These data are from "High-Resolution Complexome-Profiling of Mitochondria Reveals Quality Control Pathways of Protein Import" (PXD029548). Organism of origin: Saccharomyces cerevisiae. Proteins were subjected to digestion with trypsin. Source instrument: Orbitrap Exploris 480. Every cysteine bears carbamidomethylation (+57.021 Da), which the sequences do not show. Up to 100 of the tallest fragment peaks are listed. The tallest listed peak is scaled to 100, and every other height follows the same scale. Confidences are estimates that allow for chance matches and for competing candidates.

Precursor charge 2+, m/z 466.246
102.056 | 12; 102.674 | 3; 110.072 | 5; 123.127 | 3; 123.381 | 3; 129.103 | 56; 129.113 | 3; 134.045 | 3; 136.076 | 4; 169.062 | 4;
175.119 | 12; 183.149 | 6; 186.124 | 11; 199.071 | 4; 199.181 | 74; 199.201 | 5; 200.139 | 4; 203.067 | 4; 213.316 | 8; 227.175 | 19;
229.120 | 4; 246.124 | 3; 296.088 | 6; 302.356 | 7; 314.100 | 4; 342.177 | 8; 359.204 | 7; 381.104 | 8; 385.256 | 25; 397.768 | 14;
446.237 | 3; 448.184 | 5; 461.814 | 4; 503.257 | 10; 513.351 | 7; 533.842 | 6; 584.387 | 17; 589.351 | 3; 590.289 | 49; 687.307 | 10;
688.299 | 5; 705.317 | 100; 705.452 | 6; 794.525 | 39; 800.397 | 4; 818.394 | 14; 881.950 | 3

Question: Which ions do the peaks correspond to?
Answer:
175.119 → y1 +R
359.204 → y3 +PS
446.237 → y4 +S
503.257 → y5 +G
590.289 → y6 +S
705.317 → y7 +D
818.394 → y8 +L
227.175 → b2 +LL
342.177 → y3-NH3
687.307 → y7-H2O
800.397 → y8-H2O
199.181 → a2
203.067 → int. DS
229.120 → int. LD
129.113 → immonium R

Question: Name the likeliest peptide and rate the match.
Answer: LLDSGSPSR 99%

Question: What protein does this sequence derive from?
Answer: PUP1 protein homolog (YIL077C, P40508), residues 168 to 176.

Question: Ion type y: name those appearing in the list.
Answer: y1, y3, y4, y5, y6, y7 and y8.